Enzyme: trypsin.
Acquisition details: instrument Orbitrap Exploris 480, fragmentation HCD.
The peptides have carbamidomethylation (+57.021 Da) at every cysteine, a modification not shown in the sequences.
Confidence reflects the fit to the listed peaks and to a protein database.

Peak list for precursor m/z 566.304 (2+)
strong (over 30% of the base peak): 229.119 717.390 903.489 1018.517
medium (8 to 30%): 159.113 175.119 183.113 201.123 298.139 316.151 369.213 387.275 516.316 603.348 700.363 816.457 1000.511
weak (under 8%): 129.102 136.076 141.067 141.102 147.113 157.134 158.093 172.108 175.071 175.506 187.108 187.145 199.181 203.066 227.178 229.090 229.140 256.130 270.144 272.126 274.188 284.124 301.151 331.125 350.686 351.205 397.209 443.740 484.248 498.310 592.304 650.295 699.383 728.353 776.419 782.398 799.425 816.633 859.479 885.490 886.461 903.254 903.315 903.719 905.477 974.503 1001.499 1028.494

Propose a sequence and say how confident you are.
{"IDSVNSEIVR": "99%"}

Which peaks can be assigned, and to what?
717.390 y6; 903.489 y8; 1018.517 y9; 229.119 b2; 603.348 y5; 201.123 a2; 816.457 y7; 316.151 b3; 159.113 int SV-CO; 298.139 b3-H2O; 175.119 y1; 516.316 y4; 1000.511 y9-H2O; 700.363 y6-NH3; 387.275 y3; 187.108 int SV; 1001.499 y9-NH3; 886.461 y8-NH3; 274.188 y2; 203.066 int DS; 397.209 b4-H2O; 301.151 int SVN; 699.383 y6-H2O; 443.740 y8-NH3^2+; 331.125 int NSE; 175.071 int DS-CO; 799.425 y7-NH3; 158.093 y1-NH3; 350.686 y6-NH3^2+

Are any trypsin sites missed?
None present.

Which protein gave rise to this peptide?
Mitochondrial-processing peptidase subunit beta (RvY_10395-1, A0A1D1VCN2, Ramazzottius varieornatus), residues 428 to 437.

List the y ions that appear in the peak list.
y1, y2, y3, y4, y5, y6, y7, y8 and y9.